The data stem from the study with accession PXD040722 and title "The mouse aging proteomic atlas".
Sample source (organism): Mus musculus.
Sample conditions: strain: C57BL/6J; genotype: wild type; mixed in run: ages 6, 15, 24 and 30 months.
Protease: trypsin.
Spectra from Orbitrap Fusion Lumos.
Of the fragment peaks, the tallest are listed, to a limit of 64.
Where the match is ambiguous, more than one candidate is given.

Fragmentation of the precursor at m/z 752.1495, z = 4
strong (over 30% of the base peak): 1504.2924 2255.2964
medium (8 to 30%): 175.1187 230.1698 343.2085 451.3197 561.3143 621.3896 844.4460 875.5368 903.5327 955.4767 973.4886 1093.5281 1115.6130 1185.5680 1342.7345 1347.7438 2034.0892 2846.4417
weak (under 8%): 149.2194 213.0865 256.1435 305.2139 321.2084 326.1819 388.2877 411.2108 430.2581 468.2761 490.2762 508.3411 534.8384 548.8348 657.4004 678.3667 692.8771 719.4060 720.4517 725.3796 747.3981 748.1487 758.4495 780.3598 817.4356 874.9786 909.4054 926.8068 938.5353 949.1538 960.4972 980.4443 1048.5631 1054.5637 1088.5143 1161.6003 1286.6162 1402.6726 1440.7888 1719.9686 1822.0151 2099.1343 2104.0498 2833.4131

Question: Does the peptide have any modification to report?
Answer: Yes, it has a TMTpro tag on the N-terminus and a TMTpro tag on K10.

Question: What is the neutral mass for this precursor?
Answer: The neutral mass is 3004.569 Da, from (m/z − 1.00728) × 4.

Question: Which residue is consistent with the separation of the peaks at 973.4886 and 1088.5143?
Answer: Here the gap is 115.0257, a match for aspartate (D) with its residue mass of 115.0269.

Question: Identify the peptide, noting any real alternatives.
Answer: {"[+304.2071]-RAAATQPDGK[+304.2071]DTPDEPWAFPAR": "firm, 99%"}

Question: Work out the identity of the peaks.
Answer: 844.4460: y7, 903.5327: b6, 175.1187: y1, 973.4886: y8, 1115.6130: b8, 1185.5680: y10, 875.5368: a6, 343.2085: y3, 955.4767: y8-H2O, 561.3143: y5, 326.1819: y3-NH3, 305.2139: tag ion, 747.3981: y6, 1286.6162: y11, 1719.9686: b11, 490.2762: y4, 657.4004: b4-NH3, 1088.5143: y9, 678.3667: b14³⁺, 758.4495: b5-NH3, 817.4356: internal PDGK[+304.2071]D

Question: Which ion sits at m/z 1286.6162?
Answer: The ion y11 accounts for m/z 1286.6162: the last 11 residues (TPDEPWAFPAR), charge 1+.